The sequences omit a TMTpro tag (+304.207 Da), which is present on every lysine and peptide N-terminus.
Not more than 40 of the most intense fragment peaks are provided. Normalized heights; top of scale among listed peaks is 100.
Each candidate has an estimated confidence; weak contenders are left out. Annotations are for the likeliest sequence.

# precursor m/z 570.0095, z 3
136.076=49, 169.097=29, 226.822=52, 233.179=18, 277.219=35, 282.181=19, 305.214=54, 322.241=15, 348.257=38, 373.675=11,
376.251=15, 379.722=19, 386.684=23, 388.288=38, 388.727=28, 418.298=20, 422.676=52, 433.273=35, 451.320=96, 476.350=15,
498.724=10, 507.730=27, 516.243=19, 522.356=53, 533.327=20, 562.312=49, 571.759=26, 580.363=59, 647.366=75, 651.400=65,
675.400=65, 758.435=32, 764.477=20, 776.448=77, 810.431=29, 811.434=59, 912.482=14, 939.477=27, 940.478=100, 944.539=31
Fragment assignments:
282.181 PAL internal
305.214 tag ion
433.273 b1
451.320 y1
562.312 b2
580.363 y2
651.400 y3
675.400 b3
758.435 b4-H2O
764.477 y4
776.448 b4
944.539 b6
Peptide matches:
1. QELTPALAEK 0.99
Mods: only the fixed ones; Intensity explained: 40%; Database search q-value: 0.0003; From protein: Phosphoenolpyruvate synthase (ppsA, Q6MIK2); Position in protein: 67-76; Species: Bdellovibrio bacteriovorus; Measured neutral mass: 1707.007 Da; Order taken from the database: P5-A6

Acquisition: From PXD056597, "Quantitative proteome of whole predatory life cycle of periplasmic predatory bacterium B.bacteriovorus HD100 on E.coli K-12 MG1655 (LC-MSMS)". The sample was sourced from Bdellovibrio bacteriovorus HD100. Conditions of this sample: strain: HD100 and K-12 MG1655; material: cell pellet; genotype: wild type; medium: Ca/HEPES buffer. Enzymatic digestion was performed using trypsin. Instrument | Orbitrap Fusion Lumos.